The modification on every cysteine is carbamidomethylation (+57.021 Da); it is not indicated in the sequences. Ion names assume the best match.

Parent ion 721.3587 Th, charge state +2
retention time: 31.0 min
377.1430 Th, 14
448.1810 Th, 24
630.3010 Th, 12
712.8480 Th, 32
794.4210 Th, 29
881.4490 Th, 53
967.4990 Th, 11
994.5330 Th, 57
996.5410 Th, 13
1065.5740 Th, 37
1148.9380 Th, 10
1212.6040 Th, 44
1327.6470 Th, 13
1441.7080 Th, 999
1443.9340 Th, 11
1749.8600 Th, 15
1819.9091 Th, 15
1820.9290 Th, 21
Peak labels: 794.4210 -> y6, 881.4490 -> y7 +S, 994.5330 -> y8 +L, 1065.5740 -> y9 +A, 1327.6470 -> y11 +DF, 377.1430 -> b3 +NDF, 448.1810 -> b4 +A, 712.8480 -> p-17^2+, 1441.7080 -> p
Suggested sequence: NDFALSFNETKR [0.90]
Formula: C63H96N18O21
Matched intensity: 89%
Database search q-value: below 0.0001
Protein's organism: Flavobacterium johnsoniae
Residues whose order the peaks leave open: D2-F3, F7-R12

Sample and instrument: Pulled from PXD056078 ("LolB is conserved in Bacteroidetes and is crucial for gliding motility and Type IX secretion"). The sample was obtained from Flavobacterium johnsoniae. Membranes pelleted by ultracentrifugation, inner membrane solubilized with N-lauroylsarcosine; FASP trypsin digestion; nanoElute2 60 min gradient, C18 25 cm column; timsTOF Pro PASEF; PEAKS label-free quantification. Protease used: trypsin. Analysis was carried out on timsTOF Pro.